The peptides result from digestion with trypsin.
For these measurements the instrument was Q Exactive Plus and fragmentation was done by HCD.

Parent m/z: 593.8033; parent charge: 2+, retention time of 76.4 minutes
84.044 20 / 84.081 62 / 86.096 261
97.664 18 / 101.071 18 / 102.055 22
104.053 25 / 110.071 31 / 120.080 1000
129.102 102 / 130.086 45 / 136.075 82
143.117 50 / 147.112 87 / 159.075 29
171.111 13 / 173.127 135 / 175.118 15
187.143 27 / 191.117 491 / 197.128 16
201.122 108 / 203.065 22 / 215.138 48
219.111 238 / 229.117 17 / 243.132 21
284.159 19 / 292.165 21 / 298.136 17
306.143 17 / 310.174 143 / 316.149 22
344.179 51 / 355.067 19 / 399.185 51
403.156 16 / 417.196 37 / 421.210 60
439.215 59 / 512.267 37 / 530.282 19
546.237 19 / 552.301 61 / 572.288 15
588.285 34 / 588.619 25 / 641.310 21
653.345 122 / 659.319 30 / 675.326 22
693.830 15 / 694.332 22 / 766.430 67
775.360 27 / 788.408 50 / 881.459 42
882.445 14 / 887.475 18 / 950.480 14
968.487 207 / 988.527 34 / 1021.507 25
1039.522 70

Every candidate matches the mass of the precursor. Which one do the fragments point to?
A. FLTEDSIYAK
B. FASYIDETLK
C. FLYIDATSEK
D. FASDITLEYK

Answer: D
Matches (b and y ions) = 2 for A, 6 for B, 2 for C and 11 for D.

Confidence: almost certain, 99%
Explained peaks: {"y1": 147.11, "y2": 310.17, "y3": 439.22, "y4": 552.30, "y5": 653.35, "y6": 766.43, "y7": 881.46, "y8": 968.49, "y9": 1039.52, "b2": 219.11, "b3": 306.14, "y1-H2O": 129.10, "y1-NH3": 130.09, "y2-H2O": 292.17, "y3-H2O": 421.21, "y8-H2O": 950.48, "y9-H2O": 1021.51, "b4-H2O": 403.16, "a2": 191.12, "int(AS)": 159.08, "int(IT-CO)": 187.14, "int(IT-H2O)": 197.13, "int(DI-CO)": 201.12, "int(SD)": 203.07, "int(IT)": 215.14, "int(DI)": 229.12, "int(LE)": 243.13, "int(SDI-H2O)": 298.14, "int(SDI)": 316.15, "int(TLE)": 344.18, "int(SDIT)": 417.20, "imm. E-H2O": 84.04, "imm. K-NH3": 84.08, "imm. L/I": 86.10, "imm. E": 102.06, "imm. F": 120.08, "imm. Y": 136.08}